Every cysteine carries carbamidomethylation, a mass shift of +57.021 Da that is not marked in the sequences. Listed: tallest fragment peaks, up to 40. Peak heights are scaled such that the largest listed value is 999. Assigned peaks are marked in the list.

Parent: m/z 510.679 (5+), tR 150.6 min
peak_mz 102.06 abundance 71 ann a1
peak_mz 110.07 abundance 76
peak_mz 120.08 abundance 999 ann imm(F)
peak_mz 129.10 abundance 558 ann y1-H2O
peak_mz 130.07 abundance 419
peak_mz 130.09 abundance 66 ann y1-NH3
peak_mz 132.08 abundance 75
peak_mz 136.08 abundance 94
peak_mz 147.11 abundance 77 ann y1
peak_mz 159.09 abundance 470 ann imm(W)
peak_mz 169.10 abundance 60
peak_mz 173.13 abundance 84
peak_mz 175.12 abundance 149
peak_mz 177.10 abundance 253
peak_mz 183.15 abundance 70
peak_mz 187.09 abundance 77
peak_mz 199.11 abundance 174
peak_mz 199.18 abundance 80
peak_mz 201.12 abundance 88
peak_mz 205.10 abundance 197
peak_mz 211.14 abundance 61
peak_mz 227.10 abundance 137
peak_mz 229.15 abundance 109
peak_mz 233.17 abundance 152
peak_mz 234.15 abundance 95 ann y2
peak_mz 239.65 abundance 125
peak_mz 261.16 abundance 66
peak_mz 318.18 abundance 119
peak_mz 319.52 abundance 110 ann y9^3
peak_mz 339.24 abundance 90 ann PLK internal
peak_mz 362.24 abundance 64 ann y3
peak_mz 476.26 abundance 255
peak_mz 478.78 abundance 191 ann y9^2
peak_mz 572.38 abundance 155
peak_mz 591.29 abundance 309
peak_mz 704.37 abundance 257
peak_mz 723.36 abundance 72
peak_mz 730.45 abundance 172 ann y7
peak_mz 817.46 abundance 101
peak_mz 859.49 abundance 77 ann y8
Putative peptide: ESKKEDLVFIFWAPESAPLKSK (0.90)
Matched intensity: 44% | Bonds covered: 6 of 21 | Precursor neutral mass: 2548.359 Da | Residues the ladder does not order: E1-A13, S16-L19

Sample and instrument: Sampled organism(s): Homo sapiens. Proteolysis: trypsin. Fragmentation technique: HCD.